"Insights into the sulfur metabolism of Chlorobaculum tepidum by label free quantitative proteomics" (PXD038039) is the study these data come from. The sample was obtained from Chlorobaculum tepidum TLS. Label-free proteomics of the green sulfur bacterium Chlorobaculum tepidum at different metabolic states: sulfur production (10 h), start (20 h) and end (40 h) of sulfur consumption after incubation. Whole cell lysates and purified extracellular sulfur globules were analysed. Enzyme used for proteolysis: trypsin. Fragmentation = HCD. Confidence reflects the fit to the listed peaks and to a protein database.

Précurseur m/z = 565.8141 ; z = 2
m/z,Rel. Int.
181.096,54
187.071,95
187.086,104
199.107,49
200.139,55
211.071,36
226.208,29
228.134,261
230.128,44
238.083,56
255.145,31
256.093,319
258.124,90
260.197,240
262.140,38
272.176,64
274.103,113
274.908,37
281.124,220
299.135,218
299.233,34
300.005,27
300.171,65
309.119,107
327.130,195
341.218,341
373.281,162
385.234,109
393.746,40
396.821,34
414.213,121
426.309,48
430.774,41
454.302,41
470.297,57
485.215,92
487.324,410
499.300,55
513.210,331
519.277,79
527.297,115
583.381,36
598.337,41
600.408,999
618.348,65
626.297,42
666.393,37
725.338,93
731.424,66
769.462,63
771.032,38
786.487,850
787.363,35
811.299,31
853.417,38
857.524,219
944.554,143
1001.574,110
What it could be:
1) EGSAWLNLLK	firm, 99%
PTMs: none; Monoisotopic mass: 1129.6132 Da; Matched intensity: 76%; Source protein: Amine oxidase domain-containing protein (CT1357, Q8KCQ6); Position in protein: 96-105; Organism: Chlorobaculum tepidum; Observed mass: 1129.614 Da; Residues whose order the peaks leave open: L9-K10
What each peak is: y5 (600.408), y6 (786.487), y4 (487.324), internal LNL (341.218), b5-H2O (513.210), b3-H2O (256.093), internal LN (228.134), y2 (260.197), y7 (857.524), b4-H2O (327.130), y3 (373.281), y8 (944.554), internal WLN (414.213), internal WLNL (527.297), b3 (274.103), y9 (1001.574), y6-NH3²⁺ (385.234), b2 (187.071), internal AW (258.124), internal WL (300.171), internal WL-CO (272.176), y6-NH3 (769.462), y4-NH3 (470.297), internal LN-CO (200.139), internal AW-CO (230.128), b6-H2O (626.297), internal LNLL (454.302), y6²⁺ (393.746), b8-H2O (853.417), y5-NH3 (583.381)